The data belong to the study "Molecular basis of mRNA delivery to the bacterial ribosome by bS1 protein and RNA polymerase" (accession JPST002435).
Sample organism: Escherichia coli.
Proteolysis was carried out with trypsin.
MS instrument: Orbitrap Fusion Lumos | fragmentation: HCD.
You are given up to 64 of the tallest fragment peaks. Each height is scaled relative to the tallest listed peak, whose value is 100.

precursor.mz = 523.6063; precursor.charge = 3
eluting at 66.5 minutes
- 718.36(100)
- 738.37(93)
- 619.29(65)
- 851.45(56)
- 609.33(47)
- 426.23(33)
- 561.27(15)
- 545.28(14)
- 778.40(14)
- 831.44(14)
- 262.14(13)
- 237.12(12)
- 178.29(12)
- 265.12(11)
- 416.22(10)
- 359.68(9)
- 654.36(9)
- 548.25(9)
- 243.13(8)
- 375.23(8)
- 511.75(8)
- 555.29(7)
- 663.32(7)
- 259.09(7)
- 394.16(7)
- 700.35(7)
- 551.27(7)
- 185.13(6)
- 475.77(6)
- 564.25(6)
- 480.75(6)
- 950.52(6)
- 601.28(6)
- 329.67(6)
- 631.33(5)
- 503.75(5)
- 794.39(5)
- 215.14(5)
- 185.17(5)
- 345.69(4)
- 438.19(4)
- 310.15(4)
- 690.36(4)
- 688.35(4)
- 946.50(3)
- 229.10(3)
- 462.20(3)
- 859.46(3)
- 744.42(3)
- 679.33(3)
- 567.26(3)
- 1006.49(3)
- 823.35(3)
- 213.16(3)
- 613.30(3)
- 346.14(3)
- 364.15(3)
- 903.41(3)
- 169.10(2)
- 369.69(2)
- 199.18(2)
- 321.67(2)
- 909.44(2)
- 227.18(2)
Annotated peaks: 169.10 [b2-NH3], 185.17 [VI-CO internal], 213.16 [VI internal], 215.14 [IE-CO internal], 243.13 [IE internal], 262.14 [y2], 310.15 [b7^2+], 346.14 [ESF-H2O internal], 359.68 [b8^2+], 364.15 [ESF internal], 369.69 [y6^2+], 375.23 [y3], 416.22 [b9^2+], 426.23 [y7^2+], 475.77 [y8^2+], 480.75 [b10^2+], 548.25 [b6], 555.29 [b7-CH4SO], 601.28 [b7-H2O], 609.33 [y5], 619.29 [b7], 654.36 [b8-CH4SO], 690.36 [a8], 700.35 [b8-H2O], 718.36 [b8], 738.37 [y6], 831.44 [b9], 851.45 [y7], 950.52 [y8]
Interpretation: KGM[Oxidation]ASGAVIESFLDK (0.99)
Bond coverage: 7 of 14
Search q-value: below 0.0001
Organism: Escherichia coli
Observed mass: 1567.797 Da
Order taken from the database: K1-G6, S11-F12, D14-K15